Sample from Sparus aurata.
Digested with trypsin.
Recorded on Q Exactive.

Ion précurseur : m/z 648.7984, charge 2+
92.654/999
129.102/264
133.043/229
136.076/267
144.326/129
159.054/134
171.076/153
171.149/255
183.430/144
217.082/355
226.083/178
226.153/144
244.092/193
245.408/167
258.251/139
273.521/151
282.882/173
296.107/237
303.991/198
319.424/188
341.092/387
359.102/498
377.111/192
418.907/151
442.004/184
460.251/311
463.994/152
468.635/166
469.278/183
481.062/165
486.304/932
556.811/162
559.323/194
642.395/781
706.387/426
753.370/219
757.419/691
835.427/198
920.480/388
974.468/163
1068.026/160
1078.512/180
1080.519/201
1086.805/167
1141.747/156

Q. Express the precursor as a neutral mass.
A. 1295.582 Da = 2 × (m/z − 1.00728).

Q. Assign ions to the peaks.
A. 486.30 y4 | 642.40 y6 | 757.42 y7 | 359.10 b3-H2O | 920.48 y8 | 217.08 b2 | 136.08 immonium Y | 133.04 immonium C(cam) | 1080.52 y9 | 377.11 b3 | 469.28 y4-NH3

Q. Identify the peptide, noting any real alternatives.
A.
#1 ESC(cam)YDGVPITR: 99%

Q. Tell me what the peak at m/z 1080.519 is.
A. m/z 1080.519 is y9: the last 9 residues (CYDGVPITR), charge 1+.